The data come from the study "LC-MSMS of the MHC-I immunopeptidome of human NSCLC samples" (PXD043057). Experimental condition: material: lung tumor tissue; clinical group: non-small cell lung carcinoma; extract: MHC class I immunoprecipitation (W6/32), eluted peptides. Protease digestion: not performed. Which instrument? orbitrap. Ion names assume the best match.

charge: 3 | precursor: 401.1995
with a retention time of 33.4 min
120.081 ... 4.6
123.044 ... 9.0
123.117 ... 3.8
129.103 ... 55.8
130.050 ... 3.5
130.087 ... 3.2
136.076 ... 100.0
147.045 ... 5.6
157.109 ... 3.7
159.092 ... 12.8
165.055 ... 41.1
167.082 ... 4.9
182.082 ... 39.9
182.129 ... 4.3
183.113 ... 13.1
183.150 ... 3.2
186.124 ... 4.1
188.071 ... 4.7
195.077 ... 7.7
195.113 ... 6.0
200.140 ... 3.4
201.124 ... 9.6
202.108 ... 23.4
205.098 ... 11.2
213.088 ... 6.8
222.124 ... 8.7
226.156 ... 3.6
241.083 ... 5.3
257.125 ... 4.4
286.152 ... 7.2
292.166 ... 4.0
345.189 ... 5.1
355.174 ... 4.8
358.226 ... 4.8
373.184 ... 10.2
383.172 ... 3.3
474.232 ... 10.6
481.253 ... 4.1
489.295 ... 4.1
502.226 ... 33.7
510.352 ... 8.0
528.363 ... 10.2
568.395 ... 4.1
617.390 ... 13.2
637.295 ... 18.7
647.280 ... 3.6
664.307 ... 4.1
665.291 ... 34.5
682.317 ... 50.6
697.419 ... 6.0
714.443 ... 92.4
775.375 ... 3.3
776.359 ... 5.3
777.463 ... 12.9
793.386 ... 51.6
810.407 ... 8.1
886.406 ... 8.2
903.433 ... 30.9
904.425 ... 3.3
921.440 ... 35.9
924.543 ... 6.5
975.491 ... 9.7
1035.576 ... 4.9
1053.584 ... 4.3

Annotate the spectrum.
Imm-Y	136.08
y1	182.08
b2	286.15
a3	345.19
b3-H2O	355.17
b3	373.18
a4	474.23
b4	502.23
a5	637.30
b5-H2O	647.28
b5	665.29
b6-H2O	775.38
b6-NH3	776.36
b6	793.39
b7-H2O	903.43
b7-NH3	904.43
b7	921.44

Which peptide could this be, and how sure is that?
1. RESEYKQVY: confident

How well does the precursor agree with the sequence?
The calculated m/z equals 401.1998; accordingly, the error equals -0.7 ppm.

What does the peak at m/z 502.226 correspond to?
The identity of the m/z 502.226 peak is b4: the first 4 residues (RESE), charge 1+.

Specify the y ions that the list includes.
y1.

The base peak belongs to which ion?
m/z 136.076 is labelled Imm-Y, which refers to the immonium ion of tyrosine.